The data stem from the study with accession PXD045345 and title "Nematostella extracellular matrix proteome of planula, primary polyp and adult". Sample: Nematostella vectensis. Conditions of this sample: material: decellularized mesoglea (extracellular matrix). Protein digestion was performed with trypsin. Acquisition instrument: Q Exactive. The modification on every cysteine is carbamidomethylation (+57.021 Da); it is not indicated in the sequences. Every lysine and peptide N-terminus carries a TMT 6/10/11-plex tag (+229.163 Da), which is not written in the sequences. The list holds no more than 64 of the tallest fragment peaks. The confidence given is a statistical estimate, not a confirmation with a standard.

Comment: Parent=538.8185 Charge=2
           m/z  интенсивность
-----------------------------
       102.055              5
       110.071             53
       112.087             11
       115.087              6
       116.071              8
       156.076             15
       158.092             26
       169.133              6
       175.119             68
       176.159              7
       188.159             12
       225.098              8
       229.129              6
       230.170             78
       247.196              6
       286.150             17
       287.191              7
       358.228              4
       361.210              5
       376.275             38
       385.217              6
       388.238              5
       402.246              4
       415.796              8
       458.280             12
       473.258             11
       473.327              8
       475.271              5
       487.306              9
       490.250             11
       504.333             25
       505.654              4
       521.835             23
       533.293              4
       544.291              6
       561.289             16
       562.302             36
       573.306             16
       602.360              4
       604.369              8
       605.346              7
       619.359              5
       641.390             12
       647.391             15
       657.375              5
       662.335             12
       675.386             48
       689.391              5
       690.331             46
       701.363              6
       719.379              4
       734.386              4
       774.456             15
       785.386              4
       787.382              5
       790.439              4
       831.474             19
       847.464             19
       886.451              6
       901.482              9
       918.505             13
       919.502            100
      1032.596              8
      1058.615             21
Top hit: GTSSLVGAR (secure)
Mods: only the fixed ones | Molecular formula: C42[13C]4H82N13[15N]O15 | Error: +3.3 ppm | Matched intensity: 39% | Protein match: Tyrosine-protein kinase ephrin type A/B receptor-like domain-containing protein (NEMVEDRAFT_v1g120928, A7SJX0) | Residues: 29-37 | Order not fixed by the main ion series: none
Fragment assignments: R-NH3 immonium (112.087); y1-NH3 (158.092); y1 (175.119); y2-NH3 (229.129); tag ion (230.170); y3-NH3 (286.150); b1 (287.191); y4-NH3 (385.217); b2 (388.238); y4 (402.246); b3 (475.271); b4-H2O (544.291); b4 (562.302); y6 (602.360); a5 (647.391); b5-H2O (657.375); b5 (675.386); y7 (689.391); b6 (774.456); y8 (790.439); b7 (831.474)